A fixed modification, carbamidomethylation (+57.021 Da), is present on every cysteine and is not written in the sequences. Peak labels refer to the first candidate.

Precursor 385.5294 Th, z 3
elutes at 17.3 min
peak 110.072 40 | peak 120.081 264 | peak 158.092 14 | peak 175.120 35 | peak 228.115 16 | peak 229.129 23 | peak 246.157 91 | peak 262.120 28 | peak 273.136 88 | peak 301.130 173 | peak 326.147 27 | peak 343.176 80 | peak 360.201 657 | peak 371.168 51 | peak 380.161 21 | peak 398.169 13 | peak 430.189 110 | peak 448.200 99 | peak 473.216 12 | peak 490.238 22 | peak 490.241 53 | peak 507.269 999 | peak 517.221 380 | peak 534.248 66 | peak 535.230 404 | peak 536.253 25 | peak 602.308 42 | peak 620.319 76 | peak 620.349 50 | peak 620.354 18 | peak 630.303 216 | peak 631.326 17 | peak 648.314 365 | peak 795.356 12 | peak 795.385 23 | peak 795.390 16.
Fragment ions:
mz,ion
175.120,y1
246.157,y2
360.201,y3
507.269,y4
620.349,y5
301.130,b2
448.200,b3
535.230,b4
648.314,b5
795.385,b6
158.092,y1-NH3
229.129,y2-NH3
343.176,y3-NH3
490.241,y4-NH3
430.189,b3-H2O
517.221,b4-H2O
630.303,b5-H2O
273.136,a2
620.319,a5
262.120,int(FN)
380.161,int(YFS-H2O)
398.169,int(YFS)
110.072,imm. H
120.081,imm. F
Candidate: HYFSLFNAR (99%)
Chemical formula: C55H75N15O13
Monoisotopic mass: 1153.5669 Da
Error: -0.4 ppm
Backbone bonds with an ion: 7 of 8
Protein: Hemocyanin (C7M84_018725, A0A3R7P7W3)
Location: 84-92
Measured neutral mass: 1153.566 Da

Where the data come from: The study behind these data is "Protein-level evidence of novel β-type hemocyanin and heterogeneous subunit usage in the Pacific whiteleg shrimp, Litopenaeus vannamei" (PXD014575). The sample under study is from Penaeus vannamei. Experimental condition: material: hemolymph. The protein sample was treated with trypsin for digestion. The mass spectrometer was TripleTOF 5600.